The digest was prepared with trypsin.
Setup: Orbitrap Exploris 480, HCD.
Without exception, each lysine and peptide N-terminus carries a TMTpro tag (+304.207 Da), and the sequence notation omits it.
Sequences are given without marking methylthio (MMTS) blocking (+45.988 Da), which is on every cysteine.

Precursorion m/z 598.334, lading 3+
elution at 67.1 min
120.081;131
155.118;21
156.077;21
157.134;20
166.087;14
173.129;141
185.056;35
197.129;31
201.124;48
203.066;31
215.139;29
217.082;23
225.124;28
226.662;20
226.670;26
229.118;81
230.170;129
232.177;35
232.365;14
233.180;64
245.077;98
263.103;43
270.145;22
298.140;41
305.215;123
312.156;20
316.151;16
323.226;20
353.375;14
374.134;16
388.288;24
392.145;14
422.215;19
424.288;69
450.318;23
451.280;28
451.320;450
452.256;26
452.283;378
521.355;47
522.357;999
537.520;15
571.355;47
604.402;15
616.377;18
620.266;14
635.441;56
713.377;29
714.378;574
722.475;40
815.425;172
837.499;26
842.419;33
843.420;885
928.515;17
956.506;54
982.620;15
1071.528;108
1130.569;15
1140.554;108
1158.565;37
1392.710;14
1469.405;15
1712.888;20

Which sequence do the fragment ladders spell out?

At charge 3+, a precursor m/z of 598.334 gives a neutral mass of 1791.980 Da.

y-ion ladder, read starting at the C-terminus, from H2O plus a proton (19.018):
y1 451.320: +432.302 = K(+304.21)
y2 522.357: +71.037 = A
y3 635.441: +113.084 = L/I
y4 722.475: +87.034 = S
y5 837.499: +115.024 = D
Difference between MH+ and the last y ion: 955.49 = a stretch of undetermined residues

b ladder, starting at 1.007 for a proton, read from the N-terminus:
b1 452.283: +451.276 = F with the terminal +304.21
b3 714.378: +262.095 = tentatively C(+45.99) + L/I, or D + F, or M + M, order unknown
b4 843.420: +129.042 = E
b5 956.506: +113.086 = L/I
b6 1071.528: +115.022 = D
b7 1158.565: +87.037 = S
Going from the last b ion to the whole peptide (MH+ minus water): 616.41 = a stretch of undetermined residues

These singly charged ions give only part of the sequence: F<gap 262.095>ELDSLAK. Leu and Ile weigh the same, so both are written L.

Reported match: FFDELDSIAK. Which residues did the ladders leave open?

262.095 = FD (calculated 262.095)
The peptide's calculated mass is 1791.990 Da.

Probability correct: 0.99
Assigned peaks:
120.081	immonium F
173.129	SI-CO internal
185.056	DS-H2O internal
201.124	SI internal
203.066	DS internal
217.082	DE-CO internal
229.118	LD internal
245.077	DE internal
263.103	FD internal
298.140	LDS-H2O internal
305.215	intact tag
316.151	LDS internal
374.134	FDE-H2O internal
392.145	FDE internal
424.288	a1
451.320	y1
452.283	b1
522.357	y2
571.355	a2
635.441	y3
714.378	b3
722.475	y4
815.425	a4
837.499	y5
843.420	b4
928.515	a5
956.506	b5
1071.528	b6
1130.569	a7
1140.554	b7-H2O
1158.565	b7